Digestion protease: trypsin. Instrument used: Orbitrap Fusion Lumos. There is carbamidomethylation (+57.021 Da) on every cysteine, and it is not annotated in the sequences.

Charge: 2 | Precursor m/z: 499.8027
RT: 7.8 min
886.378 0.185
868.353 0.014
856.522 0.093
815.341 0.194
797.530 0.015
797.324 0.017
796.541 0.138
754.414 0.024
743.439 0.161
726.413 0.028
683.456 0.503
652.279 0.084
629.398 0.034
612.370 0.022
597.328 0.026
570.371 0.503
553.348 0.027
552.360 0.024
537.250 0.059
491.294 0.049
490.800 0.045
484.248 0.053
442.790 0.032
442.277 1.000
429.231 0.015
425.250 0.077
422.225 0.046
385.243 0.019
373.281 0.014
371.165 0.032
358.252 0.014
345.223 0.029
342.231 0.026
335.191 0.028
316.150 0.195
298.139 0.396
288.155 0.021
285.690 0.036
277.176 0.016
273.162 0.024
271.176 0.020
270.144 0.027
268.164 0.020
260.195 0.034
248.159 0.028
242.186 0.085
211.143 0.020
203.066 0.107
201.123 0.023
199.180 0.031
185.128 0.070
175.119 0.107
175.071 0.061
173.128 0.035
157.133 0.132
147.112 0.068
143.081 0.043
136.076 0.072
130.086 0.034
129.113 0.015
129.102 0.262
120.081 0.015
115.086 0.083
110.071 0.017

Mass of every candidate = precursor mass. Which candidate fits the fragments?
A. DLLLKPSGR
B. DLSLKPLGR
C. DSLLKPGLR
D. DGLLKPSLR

Select C (DSLLKPGLR). b and y ions with a match: 1 for A, 9 for B, 11 for C and 1 for D.

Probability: 0.99
Peak labels: 442.277 y_4, 683.456 y_6, 570.371 y_5, 298.139 b_3-H2O, 316.150 b_3, 796.541 y_7, 203.066 b_2, 175.119 y_1, 242.186 int(LK), 425.250 y_4-NH3, 175.071 a_2, 490.800 prec-H2O 2+, 285.690 y_5 2+, 173.128 int(SL-CO), 345.223 y_3, 553.348 y_5-NH3, 342.231 y_6 2+, 201.123 int(SL), 288.155 a_3, 268.164 int(PGL), 271.176 y_2-NH3, 277.176 y_5-NH3 2+, 429.231 b_4, 129.113 imm(R)